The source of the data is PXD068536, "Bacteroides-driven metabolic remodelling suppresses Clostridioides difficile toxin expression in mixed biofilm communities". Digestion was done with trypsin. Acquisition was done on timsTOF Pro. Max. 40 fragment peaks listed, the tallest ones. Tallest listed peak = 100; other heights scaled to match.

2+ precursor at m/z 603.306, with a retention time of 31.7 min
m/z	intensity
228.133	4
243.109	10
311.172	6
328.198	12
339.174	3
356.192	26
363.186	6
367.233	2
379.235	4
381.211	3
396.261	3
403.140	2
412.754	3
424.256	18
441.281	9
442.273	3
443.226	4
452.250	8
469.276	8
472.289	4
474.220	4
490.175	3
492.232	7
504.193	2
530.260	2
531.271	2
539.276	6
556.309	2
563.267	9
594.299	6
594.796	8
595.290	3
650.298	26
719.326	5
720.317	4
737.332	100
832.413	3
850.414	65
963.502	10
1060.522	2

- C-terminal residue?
  K, lysine.

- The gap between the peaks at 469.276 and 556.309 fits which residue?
  Gap 87.033: serine (S), residue mass 87.032.

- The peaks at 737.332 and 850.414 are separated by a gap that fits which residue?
  Observed difference: 113.082. Matching residue: leucine or isoleucine (L/I). Residue mass: 113.084.

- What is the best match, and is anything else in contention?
  GANLLSSAEDTK (confident, 99%)

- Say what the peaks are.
  737.332 (y7) | 850.414 (y8) | 356.192 (b4) | 650.298 (y6) | 328.198 (a4) | 963.502 (y9) | 243.109 (b3) | 441.281 (a5) | 563.267 (y5) | 469.276 (b5) | 452.250 (b5-NH3) | 594.796 (parent-NH3++) | 492.232 (y4) | 594.299 (parent-H2O++) | 363.186 (y3) | 539.276 (y10++) | 719.326 (y7-H2O) | 474.220 (y4-H2O) | 228.133 (int(NL)) | 832.413 (y8-H2O) | 556.309 (b6) | 1060.522 (y10-NH3)

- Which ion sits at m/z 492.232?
  m/z 492.232, ion y4, the last 4 residues (EDTK), charge 1+.

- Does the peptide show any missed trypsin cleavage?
  Missed sites: 0.

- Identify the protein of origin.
  Heme-binding protein (E1I98_05670, A0A4R4H8T5), residues 160 to 171; it is shared, with other genes numbering 1.